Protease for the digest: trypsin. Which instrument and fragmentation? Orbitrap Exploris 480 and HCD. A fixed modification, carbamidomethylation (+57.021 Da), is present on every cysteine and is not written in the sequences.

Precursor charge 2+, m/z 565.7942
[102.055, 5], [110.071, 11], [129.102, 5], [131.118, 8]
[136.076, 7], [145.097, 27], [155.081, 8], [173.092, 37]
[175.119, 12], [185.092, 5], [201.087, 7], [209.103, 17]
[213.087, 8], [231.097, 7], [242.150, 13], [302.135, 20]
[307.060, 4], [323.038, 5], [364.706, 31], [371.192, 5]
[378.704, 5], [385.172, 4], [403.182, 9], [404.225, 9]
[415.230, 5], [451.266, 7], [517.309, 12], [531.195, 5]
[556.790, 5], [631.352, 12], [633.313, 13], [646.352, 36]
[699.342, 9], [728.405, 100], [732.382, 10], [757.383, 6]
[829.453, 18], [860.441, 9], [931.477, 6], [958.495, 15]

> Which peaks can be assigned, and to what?
175.119 (y1), 517.309 (y5), 631.352 (y7), 728.405 (y8), 364.706 (y8²⁺), 829.453 (y9), 415.230 (y9²⁺), 958.495 (y10), 173.092 (b2), 302.135 (b3), 403.182 (b4), 155.081 (b2-H2O), 385.172 (b4-H2O), 145.097 (a2), 556.790 (parent-H2O²⁺), 201.087 (AQ[+0.9840] internal), 213.087 (Q[+0.9840]T-H2O internal), 231.097 (Q[+0.9840]T internal), 242.150 (GAL internal)

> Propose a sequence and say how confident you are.
TAQ[+0.9840]TPGGTGALR (very strong, 99%)

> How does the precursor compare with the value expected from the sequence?
Against the calculated m/z of 565.7937, the error is +1.0 ppm.